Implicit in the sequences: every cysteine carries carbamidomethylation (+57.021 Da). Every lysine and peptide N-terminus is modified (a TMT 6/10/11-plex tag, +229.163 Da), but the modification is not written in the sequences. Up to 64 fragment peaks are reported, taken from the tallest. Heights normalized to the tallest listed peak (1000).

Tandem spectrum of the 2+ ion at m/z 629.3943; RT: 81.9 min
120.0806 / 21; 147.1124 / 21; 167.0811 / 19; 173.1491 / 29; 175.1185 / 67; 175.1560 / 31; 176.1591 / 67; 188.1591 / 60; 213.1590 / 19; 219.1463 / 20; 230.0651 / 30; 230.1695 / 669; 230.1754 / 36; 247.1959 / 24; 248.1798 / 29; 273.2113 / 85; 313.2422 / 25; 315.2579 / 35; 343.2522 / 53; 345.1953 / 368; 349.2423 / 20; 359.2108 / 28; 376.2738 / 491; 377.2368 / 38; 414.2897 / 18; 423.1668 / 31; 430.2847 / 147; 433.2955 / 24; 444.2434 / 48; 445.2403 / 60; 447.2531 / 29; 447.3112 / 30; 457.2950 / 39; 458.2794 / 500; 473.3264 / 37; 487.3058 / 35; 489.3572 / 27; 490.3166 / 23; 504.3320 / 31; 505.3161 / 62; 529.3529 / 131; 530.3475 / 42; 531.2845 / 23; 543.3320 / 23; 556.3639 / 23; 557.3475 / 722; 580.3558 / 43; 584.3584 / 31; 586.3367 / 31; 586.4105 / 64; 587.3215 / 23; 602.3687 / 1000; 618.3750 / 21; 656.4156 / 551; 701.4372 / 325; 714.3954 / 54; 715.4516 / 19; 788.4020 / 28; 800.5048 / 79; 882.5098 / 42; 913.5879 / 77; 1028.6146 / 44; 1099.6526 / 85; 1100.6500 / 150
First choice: DLVVPEK [99%]
PTMs: only the fixed ones; Formula: C52[13C]8H102N10[15N]2O16; Intensity explained: 75%; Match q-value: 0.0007; Residues the ladder does not order: none
Labelled peaks: internal-LV 213.1590, whole tag 230.1695, b1 345.1953, y1 376.2738, a2 430.2847, y6^2+ 457.2950, b2 458.2794, y2-H2O 487.3058, y2 505.3161, a3 529.3529, b3 557.3475, y3-H2O 584.3584, y3 602.3687, b4 656.4156, y4 701.4372, y5 800.5048, b6 882.5098, y6 913.5879

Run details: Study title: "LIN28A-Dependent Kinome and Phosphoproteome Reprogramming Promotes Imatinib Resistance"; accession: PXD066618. The sample derives from Homo sapiens. Protease used: trypsin. Note that the data were acquired on Q Exactive Plus with HCD fragmentation.